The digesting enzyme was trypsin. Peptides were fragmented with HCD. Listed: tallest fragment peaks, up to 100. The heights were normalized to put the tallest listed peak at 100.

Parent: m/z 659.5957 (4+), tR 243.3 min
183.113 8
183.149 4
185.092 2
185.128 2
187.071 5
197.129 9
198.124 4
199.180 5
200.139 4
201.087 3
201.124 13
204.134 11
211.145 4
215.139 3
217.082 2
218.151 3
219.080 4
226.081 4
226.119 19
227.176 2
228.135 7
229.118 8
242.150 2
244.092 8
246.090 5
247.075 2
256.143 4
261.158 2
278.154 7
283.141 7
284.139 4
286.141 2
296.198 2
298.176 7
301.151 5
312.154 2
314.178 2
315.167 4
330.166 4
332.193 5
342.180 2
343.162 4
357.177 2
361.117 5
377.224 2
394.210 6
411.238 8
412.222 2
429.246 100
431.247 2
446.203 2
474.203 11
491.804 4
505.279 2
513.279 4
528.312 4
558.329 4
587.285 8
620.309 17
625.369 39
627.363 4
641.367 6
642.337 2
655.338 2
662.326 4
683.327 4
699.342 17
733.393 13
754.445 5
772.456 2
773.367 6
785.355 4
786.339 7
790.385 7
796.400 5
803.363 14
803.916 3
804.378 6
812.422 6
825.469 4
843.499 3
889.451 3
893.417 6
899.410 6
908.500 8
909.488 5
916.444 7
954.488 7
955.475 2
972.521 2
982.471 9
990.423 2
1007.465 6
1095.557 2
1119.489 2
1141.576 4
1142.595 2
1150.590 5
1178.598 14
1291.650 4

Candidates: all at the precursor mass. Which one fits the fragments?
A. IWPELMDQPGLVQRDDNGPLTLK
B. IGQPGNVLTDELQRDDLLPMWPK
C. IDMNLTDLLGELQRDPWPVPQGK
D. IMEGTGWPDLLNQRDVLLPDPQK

C
Tally of matched b and y ions: 1 for A, 0 for B, 12 for C and 0 for D.

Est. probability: 99%
Labelled peaks: 187.071 is int(GE) | 197.129 is int(PV) | 198.124 is int(PQ-CO) | 199.180 is int(LL-CO) | 200.139 is int(NL-CO) | 201.124 is a2 | 204.134 is y2 | 215.139 is int(LT) | 217.082 is int(TD) | 219.080 is int(DM-CO) | 226.119 is int(PQ) | 227.176 is int(LL) | 228.135 is int(NL) | 229.118 is b2 | 242.150 is int(LQ) | 246.090 is int(MN) | 247.075 is int(DM) | 256.143 is int(PW-CO) | 283.141 is int(PQG) | 284.139 is int(PW) | 312.154 is int(LTD-H2O) | 315.167 is y3-NH3 | 330.166 is int(LTD) | 332.193 is y3 | 361.117 is int(DMN) | 411.238 is y4-H2O | 412.222 is y4-NH3 | 429.246 is y4 | 474.203 is b4 | 513.279 is int(LQRD) | 528.312 is y5 | 587.285 is b5 | 625.369 is y6 | 655.338 is parent-NH3^4 | 785.355 is b7-H2O | 786.339 is b7-NH3 | 803.363 is b7 | 803.916 is y14^2 | 899.410 is b8-NH3 | 908.500 is y8 | 916.444 is b8 | 1095.557 is b19-NH3^2
Further peaks fit a co-eluting peptide: SPLLFTLAENC[Carbamidomethyl]IDQVMK (3+, m/z 660.34): 185.092 is b2 | 278.154 is y2 | 298.176 is b3 | 377.224 is y3 | 505.279 is y4 | 558.329 is b5 | 620.309 is y5 | 733.393 is y6 | 772.456 is b7 | 843.499 is b8 | 893.417 is y7 | 1007.465 is y8